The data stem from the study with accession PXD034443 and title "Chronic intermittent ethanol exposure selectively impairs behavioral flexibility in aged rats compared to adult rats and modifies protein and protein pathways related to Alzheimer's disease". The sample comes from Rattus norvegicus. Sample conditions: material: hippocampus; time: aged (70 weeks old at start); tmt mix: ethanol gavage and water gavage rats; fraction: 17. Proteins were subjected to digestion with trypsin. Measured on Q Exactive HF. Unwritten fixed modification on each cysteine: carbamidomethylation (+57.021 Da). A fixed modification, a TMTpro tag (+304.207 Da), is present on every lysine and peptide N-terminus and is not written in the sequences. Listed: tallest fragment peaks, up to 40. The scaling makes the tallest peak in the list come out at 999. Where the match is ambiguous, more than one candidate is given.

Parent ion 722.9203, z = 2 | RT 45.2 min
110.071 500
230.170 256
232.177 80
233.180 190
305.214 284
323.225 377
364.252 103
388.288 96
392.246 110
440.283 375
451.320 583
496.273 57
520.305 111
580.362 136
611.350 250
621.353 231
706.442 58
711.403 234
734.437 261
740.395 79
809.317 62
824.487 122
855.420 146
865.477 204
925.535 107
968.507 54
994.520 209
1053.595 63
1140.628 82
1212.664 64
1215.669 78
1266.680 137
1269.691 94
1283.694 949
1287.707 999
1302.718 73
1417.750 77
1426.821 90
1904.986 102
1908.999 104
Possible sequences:
- SQTLMEK | 99%
PTMs: only the fixed ones
Molecular formula: C50[13C]14H111N11[15N]4O19S
Precursor error: +0.6 ppm
Protein match: Early endosome antigen 1 (Eea1, A0A8I6AIN6)
Residues: 451-457
Precursor neutral mass: 1443.826 Da
Order not shown by the fragments: none
Annotation: 451.320 [y(1)], 580.362 [y(2)], 711.403 [y(3)], 824.487 [y(4)], 925.535 [y(5)], 1053.595 [y(6)], 392.246 [b(1)], 520.305 [b(2)], 621.353 [b(3)], 734.437 [b(4)], 865.477 [b(5)], 994.520 [b(6)], 364.252 [a(1)], 706.442 [a(4)], 305.214 [tag ion]